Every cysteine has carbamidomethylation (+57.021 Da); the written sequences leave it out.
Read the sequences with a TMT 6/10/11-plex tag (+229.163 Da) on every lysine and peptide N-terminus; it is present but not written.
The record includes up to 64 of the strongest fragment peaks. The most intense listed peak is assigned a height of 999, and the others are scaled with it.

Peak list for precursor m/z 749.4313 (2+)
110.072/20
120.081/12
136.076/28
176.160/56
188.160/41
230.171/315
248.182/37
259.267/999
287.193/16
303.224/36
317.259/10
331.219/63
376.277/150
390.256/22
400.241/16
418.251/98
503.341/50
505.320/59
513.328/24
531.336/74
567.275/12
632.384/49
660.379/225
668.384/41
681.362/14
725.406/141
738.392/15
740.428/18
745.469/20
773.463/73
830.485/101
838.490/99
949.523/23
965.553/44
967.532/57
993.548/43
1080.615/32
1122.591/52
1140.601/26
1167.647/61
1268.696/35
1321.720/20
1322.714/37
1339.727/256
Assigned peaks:
m/z 376.277: y1
m/z 505.320: y2
m/z 668.384: y3
m/z 725.406: y4
m/z 838.490: y5
m/z 967.532: y6
m/z 1080.615: y7
m/z 1167.647: y8
m/z 331.219: b1
m/z 418.251: b2
m/z 531.336: b3
m/z 660.379: b4
m/z 773.463: b5
m/z 830.485: b6
m/z 993.548: b7
m/z 1122.591: b8
m/z 949.523: y6-18
m/z 400.241: b2-18
m/z 513.328: b3-18
m/z 303.224: a1
m/z 390.256: a2
m/z 503.341: a3
m/z 632.384: a4
m/z 745.469: a5
m/z 965.553: a7
m/z 740.428: prec-18^2
m/z 136.076: Y immonium
m/z 230.171: tag ion
Proposed peptide: TSLELGYEK - 99%
Modifications: only the fixed ones
Chemical formula: C62[13C]8H114N12[15N]2O21
Matched intensity: 56%
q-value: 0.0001
Protein: Inner spore coat protein H (cotH, Q45535)
Protein's organism: Bacillus subtilis
Measured neutral mass: 1496.848 Da

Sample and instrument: This one is from Bacillus subtilis PY79. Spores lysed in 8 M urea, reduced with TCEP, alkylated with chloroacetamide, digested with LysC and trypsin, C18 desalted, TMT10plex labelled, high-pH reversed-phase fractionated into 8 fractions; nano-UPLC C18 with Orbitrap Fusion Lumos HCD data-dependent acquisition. Conditions of this sample: strain: PY79; material: mature spores; extract: high pH reversed-phase peptide fraction; fraction: 4. Proteolysis: trypsin.